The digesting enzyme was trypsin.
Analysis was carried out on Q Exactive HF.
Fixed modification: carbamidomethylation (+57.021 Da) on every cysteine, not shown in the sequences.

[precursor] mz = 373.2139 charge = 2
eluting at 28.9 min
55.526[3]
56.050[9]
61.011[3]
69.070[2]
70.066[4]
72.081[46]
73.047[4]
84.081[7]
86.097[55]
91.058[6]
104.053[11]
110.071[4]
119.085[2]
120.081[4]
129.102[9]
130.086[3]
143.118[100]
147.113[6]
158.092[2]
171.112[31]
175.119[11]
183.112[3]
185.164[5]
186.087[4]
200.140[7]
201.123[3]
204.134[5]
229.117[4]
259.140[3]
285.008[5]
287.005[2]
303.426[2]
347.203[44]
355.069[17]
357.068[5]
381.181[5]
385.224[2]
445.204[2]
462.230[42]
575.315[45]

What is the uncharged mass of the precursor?
That works out to 744.413 Da: (m/z − 1.00728) × 2.

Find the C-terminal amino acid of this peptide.
Residue: arginine (R).

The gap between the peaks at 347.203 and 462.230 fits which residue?
Gap of 115.027 observed, consistent with residue mass 115.027 for aspartate (D).

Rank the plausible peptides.
AVIDATR [98%]

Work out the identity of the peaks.
72.081 imm. V, 86.097 imm. L/I, 143.118 a2, 158.092 y1-NH3, 171.112 b2, 175.119 y1, 201.123 internal ID-CO, 229.117 internal ID, 259.140 y2-NH3, 347.203 y3, 445.204 y4-NH3, 462.230 y4, 575.315 y5

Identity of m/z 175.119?
What appears at m/z 175.119 is y1, namely the last residue (R), charge 1+.

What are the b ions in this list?
b2.

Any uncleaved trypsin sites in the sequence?
None were missed.

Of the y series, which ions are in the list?
y1, y3, y4 and y5.